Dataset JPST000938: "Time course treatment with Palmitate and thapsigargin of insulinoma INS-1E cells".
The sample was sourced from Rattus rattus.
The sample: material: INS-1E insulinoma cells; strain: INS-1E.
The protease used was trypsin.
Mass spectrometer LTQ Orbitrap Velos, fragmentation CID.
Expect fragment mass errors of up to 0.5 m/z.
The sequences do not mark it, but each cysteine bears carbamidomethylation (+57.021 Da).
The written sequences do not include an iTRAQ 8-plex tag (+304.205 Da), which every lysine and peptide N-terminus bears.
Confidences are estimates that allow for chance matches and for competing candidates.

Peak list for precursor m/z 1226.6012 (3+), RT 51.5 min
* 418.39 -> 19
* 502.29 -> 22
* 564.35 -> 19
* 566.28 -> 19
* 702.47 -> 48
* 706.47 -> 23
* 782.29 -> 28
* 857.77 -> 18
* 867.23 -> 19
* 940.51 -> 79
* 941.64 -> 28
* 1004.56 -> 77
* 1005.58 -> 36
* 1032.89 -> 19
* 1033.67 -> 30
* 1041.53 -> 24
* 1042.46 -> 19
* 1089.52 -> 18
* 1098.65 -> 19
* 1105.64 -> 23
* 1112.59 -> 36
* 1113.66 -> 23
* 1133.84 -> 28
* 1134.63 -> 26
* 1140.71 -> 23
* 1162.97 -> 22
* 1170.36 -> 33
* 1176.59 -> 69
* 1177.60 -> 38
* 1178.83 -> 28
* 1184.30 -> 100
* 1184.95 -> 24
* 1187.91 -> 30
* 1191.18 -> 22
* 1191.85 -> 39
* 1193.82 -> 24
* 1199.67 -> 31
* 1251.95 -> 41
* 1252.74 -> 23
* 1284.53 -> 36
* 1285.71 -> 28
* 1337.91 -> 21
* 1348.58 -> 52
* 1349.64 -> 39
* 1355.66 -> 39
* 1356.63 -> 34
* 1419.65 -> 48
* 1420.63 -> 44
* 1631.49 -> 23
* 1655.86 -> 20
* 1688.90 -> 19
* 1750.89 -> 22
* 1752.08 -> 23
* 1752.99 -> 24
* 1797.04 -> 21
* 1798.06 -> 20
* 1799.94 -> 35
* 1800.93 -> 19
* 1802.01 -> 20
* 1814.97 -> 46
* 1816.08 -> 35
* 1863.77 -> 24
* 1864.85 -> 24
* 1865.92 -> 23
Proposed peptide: LTPRPSPSPMIESTPM(diox)SIAGDATPLLDEM(ox)DR - 0.25; or LTPRPSPSPM(diox)IESTPMSIAGDATPLLDEM(ox)DR - 0.10
Too few site-determining ions to place the modification firmly.
Observed mass: 3676.782 Da
Labelled peaks (top candidate):
mz,ion
940.51,y17²⁺
1004.56,y8
1176.59,y10
1348.58,y12
1419.65,y13
1420.63,y13+i
1251.95,b21²⁺
1349.64,y12+i
1177.60,y10+i
1005.58,y8+i
1105.64,y9
1140.71,b8
1337.91,b23²⁺
566.28,y4
418.39,b1